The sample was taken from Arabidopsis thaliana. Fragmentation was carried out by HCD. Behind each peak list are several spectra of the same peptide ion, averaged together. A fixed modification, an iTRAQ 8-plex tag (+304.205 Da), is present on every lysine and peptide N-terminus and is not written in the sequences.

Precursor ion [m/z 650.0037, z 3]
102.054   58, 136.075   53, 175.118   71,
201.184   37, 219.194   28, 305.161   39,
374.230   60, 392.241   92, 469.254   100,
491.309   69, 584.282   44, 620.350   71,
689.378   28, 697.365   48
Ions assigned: imm E at 102.054; y1 at 175.118; y2-NH3 at 305.161; b1 at 392.241; y3 at 469.254; b2 at 491.309; y4 at 584.282; b3 at 620.350; b4-H2O at 689.378; y5 at 697.365
Interpretation: SVESSSQELLDFFR
Reliability: high
Molecular formula: C79[13C]7H134N21[15N]O29
Calculated mass: 1946.9892 Da
Cleavages seen: 7 of 13
Protein: Pyruvate dehydrogenase E1 component subunit alpha-1, mitochondrial (E1 ALPHA, P52901)
Location: 51-64
Protein's organism: Arabidopsis thaliana
Order not shown by the fragments: S4-L9